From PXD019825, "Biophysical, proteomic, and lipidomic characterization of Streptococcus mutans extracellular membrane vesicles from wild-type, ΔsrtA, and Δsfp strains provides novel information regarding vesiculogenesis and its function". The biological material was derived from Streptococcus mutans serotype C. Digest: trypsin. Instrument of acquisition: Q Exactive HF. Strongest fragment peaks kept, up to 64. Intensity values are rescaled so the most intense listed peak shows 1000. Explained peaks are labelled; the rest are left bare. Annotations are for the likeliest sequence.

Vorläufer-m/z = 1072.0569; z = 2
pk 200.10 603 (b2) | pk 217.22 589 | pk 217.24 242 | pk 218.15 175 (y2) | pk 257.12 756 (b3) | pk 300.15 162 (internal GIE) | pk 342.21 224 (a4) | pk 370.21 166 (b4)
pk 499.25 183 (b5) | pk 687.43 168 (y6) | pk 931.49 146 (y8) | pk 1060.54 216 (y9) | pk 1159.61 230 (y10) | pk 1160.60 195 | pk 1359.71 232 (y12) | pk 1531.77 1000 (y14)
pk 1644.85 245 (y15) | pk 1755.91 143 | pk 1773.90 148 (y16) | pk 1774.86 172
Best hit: AQGIEIGDSLVEEDKLDIAK
Confidence in the match: almost certain, 99%
Modifications: none | Molecular formula: C92H155N23O35 | Monoisotopic mass: 2142.1056 Da | Matched intensity: 78% | Precursor neutral mass: 2142.099 Da | Residues the ladder does not order: A1-Q2, G7-D8, S9-L10, E13-D14, K15-I18, A19-K20